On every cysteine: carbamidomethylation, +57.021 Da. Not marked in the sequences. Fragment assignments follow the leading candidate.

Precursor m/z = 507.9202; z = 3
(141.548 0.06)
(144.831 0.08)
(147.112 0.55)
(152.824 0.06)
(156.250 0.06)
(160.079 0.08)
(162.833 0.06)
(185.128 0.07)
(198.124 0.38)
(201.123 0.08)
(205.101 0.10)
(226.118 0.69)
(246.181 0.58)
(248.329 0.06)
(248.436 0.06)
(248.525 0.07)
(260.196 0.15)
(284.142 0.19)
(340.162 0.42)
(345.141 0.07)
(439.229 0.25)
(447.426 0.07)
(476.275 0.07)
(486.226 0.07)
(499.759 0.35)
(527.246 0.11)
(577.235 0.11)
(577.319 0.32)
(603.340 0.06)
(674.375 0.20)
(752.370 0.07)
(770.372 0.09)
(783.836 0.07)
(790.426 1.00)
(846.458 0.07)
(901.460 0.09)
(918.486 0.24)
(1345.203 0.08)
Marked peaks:
y1: 147.11
a2: 205.10
y2: 260.20
b5: 577.24
y5: 603.34
y6: 674.38
y8: 846.46
Call: MTSEQVTAAIDDLK (confidence 90%)
PTMs: none; Chemical formula: C63H108N16O25S; Intensity explained: 17%; Bond coverage: 6 of 13; Organism: Caenorhabditis elegans; Residues whose order the peaks leave open: M1-Q5, T7-A8, I10-D12

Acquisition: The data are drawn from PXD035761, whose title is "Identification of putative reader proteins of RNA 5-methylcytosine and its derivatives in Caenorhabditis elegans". Sample source (organism): Caenorhabditis elegans. Whole-worm lysate pulldown with biotinylated modified RNA baits; TCEP reduction, iodoacetamide alkylation, Lys-C/trypsin digestion, C18 desalting; nano RP-LC (50 cm EASY-Spray C18, 4 h gradient) on Q Exactive, DDA top-15 HCD; MaxQuant, iBAQ. The proteins had been digested by trypsin. The instrument used was Q Exactive. Multiply charged fragments may be listed at their singly charged m/z, since the data were charge-deconvoluted.